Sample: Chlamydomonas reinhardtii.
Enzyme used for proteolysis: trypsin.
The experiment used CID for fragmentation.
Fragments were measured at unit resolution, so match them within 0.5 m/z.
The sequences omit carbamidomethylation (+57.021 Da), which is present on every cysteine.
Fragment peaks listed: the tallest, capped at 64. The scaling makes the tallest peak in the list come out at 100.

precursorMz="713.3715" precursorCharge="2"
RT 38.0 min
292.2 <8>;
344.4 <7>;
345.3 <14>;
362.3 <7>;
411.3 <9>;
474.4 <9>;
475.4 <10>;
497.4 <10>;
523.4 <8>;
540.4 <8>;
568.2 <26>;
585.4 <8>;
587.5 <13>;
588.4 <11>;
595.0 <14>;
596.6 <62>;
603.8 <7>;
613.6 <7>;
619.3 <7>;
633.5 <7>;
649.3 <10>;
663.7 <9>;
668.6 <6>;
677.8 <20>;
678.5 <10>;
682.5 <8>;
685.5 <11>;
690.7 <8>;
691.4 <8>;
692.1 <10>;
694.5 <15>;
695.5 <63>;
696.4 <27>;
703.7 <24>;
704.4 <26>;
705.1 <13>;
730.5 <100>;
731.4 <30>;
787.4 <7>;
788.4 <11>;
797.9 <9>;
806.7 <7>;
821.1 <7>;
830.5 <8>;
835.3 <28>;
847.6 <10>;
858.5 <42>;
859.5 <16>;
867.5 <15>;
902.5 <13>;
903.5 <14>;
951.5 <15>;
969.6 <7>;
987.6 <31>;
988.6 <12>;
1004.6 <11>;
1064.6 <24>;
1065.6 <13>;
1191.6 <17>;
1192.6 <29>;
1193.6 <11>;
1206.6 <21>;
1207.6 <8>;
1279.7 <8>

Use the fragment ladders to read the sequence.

A precursor at m/z 713.3715 with charge 2+ means a neutral mass of 1424.728 Da.

Reading from the C-terminal end, the y series starts at water plus a proton (19.018):
y? 362.3: +343.3 = a gap (residues unknown)
y? 475.4: +113.1 = L/I
y? 633.5: +158.1 = possibly A + S, or G + T (order not shown)
y? 730.5: +97.0 = P
y? 858.5: +128.0 = K/Q
y? 987.6: +129.1 = E
y? 1191.6: +204.0 = possibly F + G, or G + M(+15.99) (order not shown)
Last y ion to MH+: 234.1 = possibly A + Y, or F + S, or H + P, or M(+15.99) + S (order not shown)

Beginning at a proton (1.007), read the b ions from the N-terminus:
b? 292.2: +291.2 = possibly C(+57.02) + M, or K/Q + Y (order not shown)
b? 568.2: +276.0 = possibly E + F, or E + M(+15.99), or L/I + Y (order not shown)
b? 951.5: +383.3 = a gap (residues unknown)
b? 1064.6: +113.1 = L/I
b? 1192.6: +128.0 = K/Q
b? 1279.7: +87.1 = S
From the last b ion to the whole peptide (MH+, less water): 128.0 = K/Q

b 292.2 plus y 1191.6 differs from the neutral mass plus two protons by 57.1 = G
b 292.2 plus y 987.6 differs from the neutral mass plus two protons by 146.9 = F

Result: [234.1 Da]GFE(K/Q)P[158.1 Da]L(K/Q)S(K/Q), incomplete where a mass is shown. Mass does not tell L from I, so L stands for either.

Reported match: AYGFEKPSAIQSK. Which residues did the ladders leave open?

234.1: AY, 234.100 by calculation
158.1: SA, 158.069 by calculation
Calculated mass 1424.730 Da; observed 1424.728 Da.

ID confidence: high
Assignments: y3 (362.3), y4 (475.4), y6 (633.5), y7 (730.5), y8 (858.5), y9 (987.6), y11 (1191.6), y11++ (596.6), y12++ (677.8), b3 (292.2), b5 (568.2), b9 (951.5), b10 (1064.6), b11 (1192.6), b12 (1279.7), y3-H2O (344.4), y9-H2O (969.6), a5 (540.4), prec-H2O++ (704.4), y7 iso1 (731.4), y8 iso1 (859.5), y9 iso1 (988.6), b10 iso1 (1065.6), b11 iso1 (1193.6)